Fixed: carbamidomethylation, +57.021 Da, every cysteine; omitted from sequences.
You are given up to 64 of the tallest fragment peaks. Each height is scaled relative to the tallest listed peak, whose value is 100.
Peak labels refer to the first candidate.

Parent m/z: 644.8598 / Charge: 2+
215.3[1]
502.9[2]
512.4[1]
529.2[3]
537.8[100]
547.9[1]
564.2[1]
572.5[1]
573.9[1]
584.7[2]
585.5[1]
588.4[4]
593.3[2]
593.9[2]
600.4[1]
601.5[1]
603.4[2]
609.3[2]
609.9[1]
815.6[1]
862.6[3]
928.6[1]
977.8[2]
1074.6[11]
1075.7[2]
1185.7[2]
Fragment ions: y7 at 862.6, y9 +PD at 1074.6, y9 2+ at 537.8, y10 2+ +T at 588.4, b2 +LT at 215.3, y9 13C at 1075.7
Candidate: LTPDNFEVLLK
P(correct): 99%
Mods: none; Chemical formula: C60H97N13O18; Monoisotopic mass: 1287.7075 Da; Precursor mass error: -1.9 ppm; Share of listed intensity explained: 79%; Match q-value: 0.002; Organism: Drosophila melanogaster; Observed mass: 1287.705 Da

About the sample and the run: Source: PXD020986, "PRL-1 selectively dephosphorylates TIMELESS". Taxon: Drosophila melanogaster. Sample details: strain: S2; material: cells, immunoprecipitated gel band. Enzyme used for proteolysis: trypsin. The peptide ions were fragmented by CID; the mass spectrometer was LTQ Orbitrap Elite. MS2 resolution: low (0.5 m/z tolerance).